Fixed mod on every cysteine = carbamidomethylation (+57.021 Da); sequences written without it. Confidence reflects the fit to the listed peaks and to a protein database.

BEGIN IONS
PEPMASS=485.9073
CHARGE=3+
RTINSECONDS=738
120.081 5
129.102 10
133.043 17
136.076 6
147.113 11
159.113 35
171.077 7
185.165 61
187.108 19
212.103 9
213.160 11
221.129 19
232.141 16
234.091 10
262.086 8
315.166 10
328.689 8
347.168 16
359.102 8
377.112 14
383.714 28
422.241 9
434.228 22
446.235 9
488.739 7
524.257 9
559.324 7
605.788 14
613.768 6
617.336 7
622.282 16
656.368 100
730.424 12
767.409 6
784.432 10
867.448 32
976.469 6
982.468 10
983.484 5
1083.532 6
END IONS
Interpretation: VICTDPNPHFQK (0.99)
Formula: C64H98N18O19S | Theoretical neutral mass: 1454.6976 Da | Precursor mass error: +1.7 ppm | Intensity explained: 38% | Bonds covered: 6 of 11 | Neutral mass: 1454.700 Da | Order taken from the database: V1-I2, P6-H9, F10-Q11
Matched peaks:
m/z 147.11: y1
m/z 422.24: y3
m/z 867.45: y7
m/z 434.23: y7++
m/z 982.47: y8
m/z 1083.53: y9
m/z 622.28: y10++
m/z 213.16: b2
m/z 129.10: y1-H2O
m/z 613.77: y10-NH3++
m/z 185.17: a2
m/z 359.10: internal CTD-H2O
m/z 377.11: internal CTD
m/z 120.08: imm F
m/z 133.04: imm C(cam)

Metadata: Sampled organism(s): Scophthalmus maximus. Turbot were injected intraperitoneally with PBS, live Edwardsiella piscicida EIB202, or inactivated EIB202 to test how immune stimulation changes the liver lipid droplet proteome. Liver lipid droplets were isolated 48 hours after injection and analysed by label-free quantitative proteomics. The sample: material: liver lipid droplets; time: 48 hours post-injection; treatment: PBS injection (control). Cleavage enzyme: trypsin. Mass spectrometer Q Exactive HF, fragmentation HCD.